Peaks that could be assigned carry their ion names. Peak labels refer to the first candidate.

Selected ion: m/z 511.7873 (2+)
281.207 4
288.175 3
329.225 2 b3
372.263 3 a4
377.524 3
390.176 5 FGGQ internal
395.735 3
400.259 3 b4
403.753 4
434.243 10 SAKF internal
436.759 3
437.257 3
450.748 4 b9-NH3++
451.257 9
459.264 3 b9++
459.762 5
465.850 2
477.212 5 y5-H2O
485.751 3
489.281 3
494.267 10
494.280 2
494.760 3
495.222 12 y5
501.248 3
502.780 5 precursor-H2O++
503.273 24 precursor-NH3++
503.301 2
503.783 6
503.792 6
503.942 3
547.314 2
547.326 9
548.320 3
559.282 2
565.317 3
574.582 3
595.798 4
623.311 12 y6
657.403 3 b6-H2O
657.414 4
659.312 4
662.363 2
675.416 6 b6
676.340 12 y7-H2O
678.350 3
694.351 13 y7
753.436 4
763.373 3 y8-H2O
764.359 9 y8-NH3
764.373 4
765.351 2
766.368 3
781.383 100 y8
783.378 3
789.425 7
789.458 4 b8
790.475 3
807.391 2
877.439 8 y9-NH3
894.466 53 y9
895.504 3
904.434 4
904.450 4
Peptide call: KLSAKFGGQS - very strong
PTMs: none
Calculated monoisotopic mass: 1021.5556 Da
Matched intensity: 65%
Cleavages seen: 8 of 9
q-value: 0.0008
Taxon: Mus musculus
Order taken from the database: none

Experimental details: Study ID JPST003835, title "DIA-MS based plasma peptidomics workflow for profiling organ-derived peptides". Sample species: Mus musculus. Sample details: material: liver; extract: endogenous peptide extract. Digestion protocol: none (no protease). Recorded on timsTOF HT.